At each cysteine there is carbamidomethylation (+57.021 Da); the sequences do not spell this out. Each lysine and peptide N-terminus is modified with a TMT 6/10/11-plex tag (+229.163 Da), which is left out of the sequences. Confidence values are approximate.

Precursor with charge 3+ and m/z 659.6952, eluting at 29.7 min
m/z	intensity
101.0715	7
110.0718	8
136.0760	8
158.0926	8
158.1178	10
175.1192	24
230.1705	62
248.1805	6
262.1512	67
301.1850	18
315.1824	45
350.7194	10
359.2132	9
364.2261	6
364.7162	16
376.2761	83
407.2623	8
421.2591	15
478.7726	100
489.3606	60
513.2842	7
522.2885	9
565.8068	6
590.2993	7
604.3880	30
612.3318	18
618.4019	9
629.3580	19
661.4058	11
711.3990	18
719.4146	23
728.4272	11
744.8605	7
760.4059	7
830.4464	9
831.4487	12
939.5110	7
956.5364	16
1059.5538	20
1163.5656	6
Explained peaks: [(376.2761, "y1"), (489.3606, "y2"), (604.3880, "y3"), (719.4146, "y4"), (629.3580, "b4"), (315.1824, "b4++"), (728.4272, "b5"), (364.7162, "b5++"), (421.2591, "b6++"), (956.5364, "b7"), (478.7726, "b7++"), (522.2885, "b8++"), (565.8068, "b9++"), (744.8605, "b12++"), (830.4464, "y5-NH3"), (612.3318, "b4-NH3"), (711.3990, "b5-NH3"), (939.5110, "b7-NH3"), (513.2842, "b8-H2O++"), (101.0715, "imm(Q)"), (230.1705, "whole tag")]
Putative IDs: {"RGGEVLDSSQDDIK": "99%"}
Molecular formula: C77[13C]8H143N21[15N]2O30; Monoisotopic mass: 1976.0580 Da; Mass error: +2.9 ppm; Share of listed intensity explained: 69%; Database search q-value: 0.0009; Precursor neutral mass: 1976.064 Da; Residues the ladder does not order: R1-E4

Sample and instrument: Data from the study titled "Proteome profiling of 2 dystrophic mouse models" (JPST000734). Organism: Mus musculus. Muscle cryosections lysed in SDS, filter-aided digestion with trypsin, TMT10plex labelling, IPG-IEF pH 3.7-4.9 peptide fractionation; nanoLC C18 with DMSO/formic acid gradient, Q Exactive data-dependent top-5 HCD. For digestion, trypsin was used. Acquisition: HCD on Q Exactive.